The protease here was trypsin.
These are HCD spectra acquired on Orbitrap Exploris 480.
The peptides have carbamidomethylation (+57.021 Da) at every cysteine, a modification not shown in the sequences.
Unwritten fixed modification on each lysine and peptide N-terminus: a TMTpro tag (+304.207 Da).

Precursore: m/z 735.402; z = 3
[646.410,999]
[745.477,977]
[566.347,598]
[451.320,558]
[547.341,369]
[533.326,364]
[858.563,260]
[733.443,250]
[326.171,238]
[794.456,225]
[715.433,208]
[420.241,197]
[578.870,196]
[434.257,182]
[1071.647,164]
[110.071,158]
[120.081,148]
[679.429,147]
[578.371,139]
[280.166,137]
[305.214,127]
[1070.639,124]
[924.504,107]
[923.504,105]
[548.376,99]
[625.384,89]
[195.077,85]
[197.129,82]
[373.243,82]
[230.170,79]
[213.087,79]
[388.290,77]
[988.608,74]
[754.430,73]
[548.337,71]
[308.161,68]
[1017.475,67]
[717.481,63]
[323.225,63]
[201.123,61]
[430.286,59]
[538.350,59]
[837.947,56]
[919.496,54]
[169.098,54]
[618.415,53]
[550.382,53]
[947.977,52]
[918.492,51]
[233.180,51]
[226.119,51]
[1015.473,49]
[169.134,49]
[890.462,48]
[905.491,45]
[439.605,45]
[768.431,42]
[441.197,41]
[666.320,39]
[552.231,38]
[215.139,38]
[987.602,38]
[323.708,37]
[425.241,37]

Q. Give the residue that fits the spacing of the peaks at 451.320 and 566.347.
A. The separation is 115.027, consistent with aspartate (D) at residue mass 115.027.

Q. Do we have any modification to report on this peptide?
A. Yes. On the peptide: phosphorylation on T7.

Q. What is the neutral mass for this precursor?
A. By the relation M = (m/z − 1.00728) × 3, M is 2203.184 Da.

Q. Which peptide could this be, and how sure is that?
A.
1. EIVVLET[Phospho]LEDIDK [0.99]

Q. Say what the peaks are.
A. 305.214 is intact tag; 434.257 is b1; 451.320 is y1; 547.341 is b2; 548.337 is y2-H2O; 566.347 is y2; 618.415 is a3; 646.410 is b3; 679.429 is y3; 717.481 is a4; 745.477 is b4; 794.456 is y4; 858.563 is b5; 905.491 is y5-H2O; 923.504 is y5; 924.504 is y5 13C; 987.602 is b6; 1070.639 is b7-H3PO4; 1071.647 is b7-H3PO4 13C